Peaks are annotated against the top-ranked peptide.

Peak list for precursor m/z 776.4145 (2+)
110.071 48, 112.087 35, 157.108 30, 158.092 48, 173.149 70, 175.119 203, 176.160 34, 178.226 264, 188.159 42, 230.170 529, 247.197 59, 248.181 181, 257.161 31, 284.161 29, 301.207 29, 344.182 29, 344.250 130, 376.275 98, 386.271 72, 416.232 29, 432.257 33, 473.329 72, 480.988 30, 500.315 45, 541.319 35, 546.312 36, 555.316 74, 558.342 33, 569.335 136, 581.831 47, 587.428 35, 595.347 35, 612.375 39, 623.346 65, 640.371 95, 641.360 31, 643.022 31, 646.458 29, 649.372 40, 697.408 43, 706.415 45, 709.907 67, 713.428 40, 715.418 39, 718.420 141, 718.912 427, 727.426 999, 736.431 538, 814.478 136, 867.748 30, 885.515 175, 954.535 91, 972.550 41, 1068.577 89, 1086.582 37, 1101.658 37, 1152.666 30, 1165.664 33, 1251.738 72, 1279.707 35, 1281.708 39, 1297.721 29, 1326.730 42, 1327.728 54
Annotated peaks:
175.12: y1
432.26: y4
814.48: y8
885.52: y9
386.27: b1
500.32: b2
157.11: y1-H2O
158.09: y1-NH3
257.16: y2-NH3
954.54: y10-H3PO4
1068.58: y11-H3PO4
569.34: b3-H3PO4
640.37: b4-H3PO4
555.32: b9-H3PO4(2+)
727.43: prec-H3PO4(2+)
284.16: int(PVS)
112.09: imm. R-NH3
230.17: tag ion
Putative peptide: [TMT6plex]-RNS[Phospho]APVSVSAVR (near certain)
Elemental formula: C59[13C]4H112N20[15N]O22P
Bond coverage: 6 of 11
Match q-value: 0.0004
Protein: Rho GTPase-activating protein 31 (Arhgap31, A6X8Z5)
Position in protein: 1161-1172
Organism: Mus musculus
Observed mass: 1550.814 Da

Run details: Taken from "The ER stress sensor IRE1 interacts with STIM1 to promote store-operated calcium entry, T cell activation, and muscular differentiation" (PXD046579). The sample was prepared from Mus musculus. Recorded for this sample: strain: mouse embryonic fibroblasts; material: cells; medium: 25 mM glucose medium; extract: Fe-NTA phosphopeptide enrichment; mixed genotypes: IRE1 knockout and IRE1 knockout with IRE1-HA re-expression. Peptides were generated by digestion with trypsin. Spectra from Orbitrap Fusion Lumos, fragmentation method HCD.